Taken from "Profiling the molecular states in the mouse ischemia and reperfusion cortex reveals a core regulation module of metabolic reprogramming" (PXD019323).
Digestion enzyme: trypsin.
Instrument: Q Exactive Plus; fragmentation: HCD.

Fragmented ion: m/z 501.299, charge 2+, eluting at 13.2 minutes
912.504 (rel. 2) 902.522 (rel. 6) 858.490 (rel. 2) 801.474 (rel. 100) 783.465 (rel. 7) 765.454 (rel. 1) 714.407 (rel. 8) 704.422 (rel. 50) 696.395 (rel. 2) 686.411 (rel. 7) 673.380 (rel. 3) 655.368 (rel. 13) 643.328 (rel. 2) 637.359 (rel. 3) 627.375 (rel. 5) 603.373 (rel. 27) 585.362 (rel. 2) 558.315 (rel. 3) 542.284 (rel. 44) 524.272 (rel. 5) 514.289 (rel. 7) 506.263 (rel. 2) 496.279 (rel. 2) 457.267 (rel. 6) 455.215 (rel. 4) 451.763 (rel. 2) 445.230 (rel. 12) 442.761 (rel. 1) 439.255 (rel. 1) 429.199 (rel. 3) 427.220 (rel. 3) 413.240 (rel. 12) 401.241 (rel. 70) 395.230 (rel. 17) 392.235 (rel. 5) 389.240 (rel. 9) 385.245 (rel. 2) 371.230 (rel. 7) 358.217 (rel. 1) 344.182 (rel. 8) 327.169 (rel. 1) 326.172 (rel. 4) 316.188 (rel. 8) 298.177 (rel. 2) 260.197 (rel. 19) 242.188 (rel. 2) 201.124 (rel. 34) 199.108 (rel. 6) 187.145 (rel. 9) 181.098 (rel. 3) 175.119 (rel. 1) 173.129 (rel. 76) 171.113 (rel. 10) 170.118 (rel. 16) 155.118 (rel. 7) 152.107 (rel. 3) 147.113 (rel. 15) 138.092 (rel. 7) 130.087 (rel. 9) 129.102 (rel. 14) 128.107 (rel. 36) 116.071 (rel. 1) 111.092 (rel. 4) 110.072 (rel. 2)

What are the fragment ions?
129.102 -> y1-H2O, 130.087 -> y1-NH3, 147.113 -> y1, 171.113 -> TP-CO internal, 173.129 -> a2, 181.098 -> TP-H2O internal, 199.108 -> TP internal, 201.124 -> b2, 242.188 -> y2-H2O, 260.197 -> y2, 298.177 -> b3, 316.188 -> TK[+86.0368] internal, 326.172 -> K[+86.0368]E-H2O internal, 344.182 -> K[+86.0368]E internal, 371.230 -> y3-H2O, 389.240 -> y3, 392.235 -> y6-H2O²⁺, 395.230 -> PTK[+86.0368]-H2O internal, 401.241 -> y6²⁺, 413.240 -> PTK[+86.0368] internal, 427.220 -> TK[+86.0368]E-H2O internal, 439.255 -> K[+86.0368]EL-H2O internal, 442.761 -> y7-H2O²⁺, 445.230 -> TK[+86.0368]E internal, 451.763 -> y7²⁺, 457.267 -> K[+86.0368]EL internal, 514.289 -> TPTK[+86.0368] internal, 542.284 -> PTK[+86.0368]E internal, 558.315 -> TK[+86.0368]EL internal, 585.362 -> y4-H2O, 603.373 -> y4, 655.368 -> PTK[+86.0368]EL internal, 686.411 -> y5-H2O, 704.422 -> y5, 783.465 -> y6-H2O, 801.474 -> y6, 902.522 -> y7

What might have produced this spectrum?
VTPTK[+86.0368]ELK (confidence 0.90)

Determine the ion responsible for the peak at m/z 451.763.
m/z 451.763 represents y7²⁺, namely the last 7 residues (TPTKELK), charge 2+.

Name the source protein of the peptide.
Amphiphysin (Amph, Q7TQF7), residues 309 to 316 (not unique: other genes encoding it, 1).